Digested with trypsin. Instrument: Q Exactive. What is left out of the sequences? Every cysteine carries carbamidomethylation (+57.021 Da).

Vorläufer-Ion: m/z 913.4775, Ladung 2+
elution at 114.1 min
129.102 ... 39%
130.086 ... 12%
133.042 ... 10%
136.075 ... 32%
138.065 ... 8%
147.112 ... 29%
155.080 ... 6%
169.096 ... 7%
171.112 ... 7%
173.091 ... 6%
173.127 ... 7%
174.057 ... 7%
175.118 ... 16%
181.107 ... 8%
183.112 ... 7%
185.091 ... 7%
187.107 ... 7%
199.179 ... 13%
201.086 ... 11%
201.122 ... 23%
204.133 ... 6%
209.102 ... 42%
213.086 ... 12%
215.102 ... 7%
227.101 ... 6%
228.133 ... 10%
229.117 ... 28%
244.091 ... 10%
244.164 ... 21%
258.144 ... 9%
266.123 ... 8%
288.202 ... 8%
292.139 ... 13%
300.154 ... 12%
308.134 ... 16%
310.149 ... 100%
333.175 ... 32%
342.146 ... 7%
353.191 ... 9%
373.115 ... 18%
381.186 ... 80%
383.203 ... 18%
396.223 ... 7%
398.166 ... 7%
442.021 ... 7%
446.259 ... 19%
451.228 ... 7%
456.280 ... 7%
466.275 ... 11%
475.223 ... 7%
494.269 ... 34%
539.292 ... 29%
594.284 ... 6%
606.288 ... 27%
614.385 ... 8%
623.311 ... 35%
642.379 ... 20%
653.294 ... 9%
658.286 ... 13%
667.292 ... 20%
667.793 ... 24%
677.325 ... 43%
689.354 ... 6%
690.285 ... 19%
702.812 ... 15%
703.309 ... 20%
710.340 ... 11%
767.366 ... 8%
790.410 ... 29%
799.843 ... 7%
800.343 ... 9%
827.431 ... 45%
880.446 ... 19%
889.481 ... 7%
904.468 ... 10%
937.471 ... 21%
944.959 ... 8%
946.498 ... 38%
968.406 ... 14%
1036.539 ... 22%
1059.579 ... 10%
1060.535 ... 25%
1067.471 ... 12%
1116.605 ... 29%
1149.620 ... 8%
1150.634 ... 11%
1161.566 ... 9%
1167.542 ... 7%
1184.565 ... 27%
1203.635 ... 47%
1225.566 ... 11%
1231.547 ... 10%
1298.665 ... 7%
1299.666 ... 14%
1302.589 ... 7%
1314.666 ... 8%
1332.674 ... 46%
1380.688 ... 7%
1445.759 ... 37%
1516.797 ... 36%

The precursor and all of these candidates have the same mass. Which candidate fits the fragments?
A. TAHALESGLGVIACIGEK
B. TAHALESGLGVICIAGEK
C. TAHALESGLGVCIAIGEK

Answer: A
b and y ions matched: 27 for A, 24 for B and 24 for C.

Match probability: 99%
Fragment ions:
y1	147.112
y3	333.175
y4	446.259
y5	606.288
y6	677.325
y7	790.410
y8	889.481
y9	946.498
y10	1059.579
y11	1116.605
y12	1203.635
y13	1332.674
y14	1445.759
y15	1516.797
y16^2	827.431
b2	173.091
b3	310.149
b4	381.186
b5	494.269
b6	623.311
b7	710.340
b8	767.366
b9	880.446
b10	937.471
b11	1036.539
b12	1149.620
b14	1380.688
y1-18	129.102
y1-17	130.086
y2-18	258.144
y13-18	1314.666
b2-18	155.080
b3-18	292.139
a4	353.191
a5	466.275
p-18^2	904.468
internal GL	171.112
internal AH-28	181.107
internal AH	209.102
internal GLG	228.133
internal IGE	300.154
internal HALE	451.228
imm. C(cam)	133.042